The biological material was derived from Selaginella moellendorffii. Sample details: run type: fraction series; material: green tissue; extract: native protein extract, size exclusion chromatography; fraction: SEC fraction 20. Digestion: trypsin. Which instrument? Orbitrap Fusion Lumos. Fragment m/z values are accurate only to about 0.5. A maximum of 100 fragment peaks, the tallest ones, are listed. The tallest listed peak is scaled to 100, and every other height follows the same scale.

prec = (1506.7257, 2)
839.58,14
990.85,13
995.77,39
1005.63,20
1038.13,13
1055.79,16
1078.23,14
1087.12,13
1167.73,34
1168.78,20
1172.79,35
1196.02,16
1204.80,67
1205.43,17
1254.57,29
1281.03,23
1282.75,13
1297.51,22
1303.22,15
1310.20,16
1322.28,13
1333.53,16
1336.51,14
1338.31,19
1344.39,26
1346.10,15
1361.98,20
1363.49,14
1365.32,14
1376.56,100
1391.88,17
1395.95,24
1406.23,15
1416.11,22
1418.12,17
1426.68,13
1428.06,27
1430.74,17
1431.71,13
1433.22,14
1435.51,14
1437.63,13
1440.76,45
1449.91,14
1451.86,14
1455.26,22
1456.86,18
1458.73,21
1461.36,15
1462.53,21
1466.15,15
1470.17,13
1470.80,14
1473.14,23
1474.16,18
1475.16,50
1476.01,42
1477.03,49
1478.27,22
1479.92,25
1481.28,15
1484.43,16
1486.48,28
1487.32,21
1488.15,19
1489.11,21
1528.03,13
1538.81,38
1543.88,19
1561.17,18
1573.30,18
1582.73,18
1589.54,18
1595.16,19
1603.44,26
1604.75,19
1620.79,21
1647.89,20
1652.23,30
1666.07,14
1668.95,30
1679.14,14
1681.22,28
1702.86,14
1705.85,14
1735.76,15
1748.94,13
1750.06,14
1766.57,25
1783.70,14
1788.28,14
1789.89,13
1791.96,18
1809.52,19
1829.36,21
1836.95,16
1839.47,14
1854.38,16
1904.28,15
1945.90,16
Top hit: NFPFVPGLEGM[+15.9949]GVIEELGDGVTGFSSGQR
Match probability: 0.90
Chemical formula: C133H202N34O44S; Calculated mass: 3011.4335 Da; Intensity explained: 24%; Cleavages seen: 9 of 28; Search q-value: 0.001; Taxon: Selaginella moellendorffii; Measured neutral mass: 3011.437 Da
Marked peaks: y8 = 839.58, y10 = 995.77, y12 = 1167.73, y12 13C = 1168.78, y24++ = 1204.80, y25++ = 1254.57, y13 = 1281.03, b13 = 1361.98, y27++ = 1376.56, b14 = 1475.16, b14 13C = 1476.01, y15 = 1538.81, y16 = 1652.23